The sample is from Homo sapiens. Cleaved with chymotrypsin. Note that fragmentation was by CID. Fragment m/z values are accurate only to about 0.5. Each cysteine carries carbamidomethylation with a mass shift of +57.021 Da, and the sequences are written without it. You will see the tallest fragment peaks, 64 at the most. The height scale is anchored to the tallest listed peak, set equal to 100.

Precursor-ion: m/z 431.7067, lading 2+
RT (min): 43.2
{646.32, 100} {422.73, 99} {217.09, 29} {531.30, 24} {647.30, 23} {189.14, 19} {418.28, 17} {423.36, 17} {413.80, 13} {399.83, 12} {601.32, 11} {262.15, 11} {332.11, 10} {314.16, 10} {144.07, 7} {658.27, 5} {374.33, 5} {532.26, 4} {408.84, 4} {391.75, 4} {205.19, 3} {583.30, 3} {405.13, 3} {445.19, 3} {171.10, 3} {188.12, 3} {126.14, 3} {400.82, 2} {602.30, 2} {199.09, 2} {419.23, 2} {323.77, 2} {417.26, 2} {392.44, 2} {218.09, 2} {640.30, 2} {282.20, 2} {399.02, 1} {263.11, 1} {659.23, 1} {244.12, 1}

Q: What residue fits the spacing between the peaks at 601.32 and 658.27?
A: Peak-to-peak difference 56.95; matches glycine (G), residue mass 57.02.

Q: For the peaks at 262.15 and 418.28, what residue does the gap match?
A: The gap equals 156.13 and corresponds to arginine (R), which has a residue mass of 156.10.

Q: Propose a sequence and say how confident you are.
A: DTDLRGW [very high]

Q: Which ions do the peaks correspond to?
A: 205.19 is y1 +W | 262.15 is y2 +G | 418.28 is y3 +R | 531.30 is y4 +L | 646.32 is y5 +D | 323.77 is y5(2+) | 374.33 is y6(2+) +T | 217.09 is b2 +DT | 332.11 is b3 +D | 445.19 is b4 +L | 601.32 is b5 +R | 658.27 is b6 +G | 188.12 is y1-NH3 | 244.12 is y2-H2O | 199.09 is b2-H2O | 314.16 is b3-H2O | 583.30 is b5-H2O | 640.30 is b6-H2O | 189.14 is a2 | 422.73 is parent-H2O(2+) | 419.23 is y3 M+1 | 532.26 is y4 M+1 | 602.30 is b5 M+1 | 647.30 is y5 M+1 | 659.23 is b6 M+1

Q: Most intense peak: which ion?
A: m/z: 646.32 | Ion: y5 | Description: the last 5 residues (DLRGW), charge 1+

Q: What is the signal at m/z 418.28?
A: The peak at m/z 418.28 comes from y3, that is, the last 3 residues (RGW), charge 1+.

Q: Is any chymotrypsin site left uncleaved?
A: 1 in total, after L4.

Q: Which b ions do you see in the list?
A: b2, b3, b4, b5 and b6.